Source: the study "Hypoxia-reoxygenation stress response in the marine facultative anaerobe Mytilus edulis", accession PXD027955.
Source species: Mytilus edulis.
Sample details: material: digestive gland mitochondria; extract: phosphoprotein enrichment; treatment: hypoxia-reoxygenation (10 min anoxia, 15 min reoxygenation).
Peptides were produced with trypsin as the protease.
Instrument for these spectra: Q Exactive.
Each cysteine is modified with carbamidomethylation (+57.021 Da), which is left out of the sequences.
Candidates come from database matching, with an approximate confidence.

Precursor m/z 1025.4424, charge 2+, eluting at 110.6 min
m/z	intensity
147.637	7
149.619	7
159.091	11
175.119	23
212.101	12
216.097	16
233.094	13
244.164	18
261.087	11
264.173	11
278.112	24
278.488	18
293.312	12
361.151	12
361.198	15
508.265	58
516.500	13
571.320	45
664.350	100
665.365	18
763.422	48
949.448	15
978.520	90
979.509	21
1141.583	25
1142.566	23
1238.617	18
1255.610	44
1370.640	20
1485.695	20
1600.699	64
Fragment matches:
175.119,y1
361.198,y2
508.265,y3
664.350,y5
763.422,y6
978.520,y8
1141.583,y9
1255.610,y10
1370.640,y11
1485.695,y12
1600.699,y13
278.112,b2
261.087,b2-NH3
361.151,b3-H2O
216.097,int(NT)
159.091,imm(W)
Suggested sequence: YNTADDDNYSQVGVFWR
Certainty: fairly confident
Modified residues: none
Error: -7.9 ppm
Intensity explained: 70%
Cleavages seen: 12 of 16
Observed mass: 2048.870 Da
Order not fixed by the main ion series: Y1-N2, T3-A4, S10-Q11, G13-V14